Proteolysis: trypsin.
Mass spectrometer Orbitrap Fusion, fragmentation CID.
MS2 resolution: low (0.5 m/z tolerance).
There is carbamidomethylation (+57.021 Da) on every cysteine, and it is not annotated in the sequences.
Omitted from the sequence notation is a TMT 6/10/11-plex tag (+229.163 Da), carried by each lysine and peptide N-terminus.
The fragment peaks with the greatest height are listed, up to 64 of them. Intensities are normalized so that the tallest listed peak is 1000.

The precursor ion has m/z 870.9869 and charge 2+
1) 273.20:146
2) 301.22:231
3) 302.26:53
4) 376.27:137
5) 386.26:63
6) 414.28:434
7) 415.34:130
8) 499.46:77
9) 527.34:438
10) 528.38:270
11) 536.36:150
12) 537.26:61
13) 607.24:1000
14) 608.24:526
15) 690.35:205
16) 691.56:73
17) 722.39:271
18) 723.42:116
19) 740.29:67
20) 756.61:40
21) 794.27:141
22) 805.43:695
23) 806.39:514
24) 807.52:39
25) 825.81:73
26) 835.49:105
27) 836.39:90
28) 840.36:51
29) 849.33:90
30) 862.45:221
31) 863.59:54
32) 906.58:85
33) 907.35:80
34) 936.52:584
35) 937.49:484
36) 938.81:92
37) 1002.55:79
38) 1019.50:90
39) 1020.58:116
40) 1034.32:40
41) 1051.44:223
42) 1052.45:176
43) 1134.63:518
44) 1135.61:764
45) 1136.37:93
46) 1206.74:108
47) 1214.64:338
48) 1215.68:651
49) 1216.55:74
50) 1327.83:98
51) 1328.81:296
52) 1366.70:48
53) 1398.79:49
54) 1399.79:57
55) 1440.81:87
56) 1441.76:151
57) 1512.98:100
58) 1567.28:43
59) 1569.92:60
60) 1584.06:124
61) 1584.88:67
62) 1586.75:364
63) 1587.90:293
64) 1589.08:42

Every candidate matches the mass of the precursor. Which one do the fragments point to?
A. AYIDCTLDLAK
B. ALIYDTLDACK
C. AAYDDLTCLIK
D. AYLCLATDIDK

B, ALIYDTLDACK.

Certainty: confident, 99%
Peak identities: 273.20 [a1], 301.22 [b1], 376.27 [y1], 386.26 [a2], 414.28 [b2], 415.34 [b2 13C], 499.46 [a3], 527.34 [b3], 536.36 [y2], 537.26 [y2 13C], 607.24 [y3], 608.24 [y3 13C], 690.35 [b4], 722.39 [y4], 723.42 [y4 13C], 805.43 [b5], 835.49 [y5], 906.58 [b6], 936.52 [y6], 1002.55 [b7-NH3], 1019.50 [b7], 1051.44 [y7], 1052.45 [y7 13C], 1134.63 [b8], 1214.64 [y8], 1327.83 [y9], 1440.81 [y10]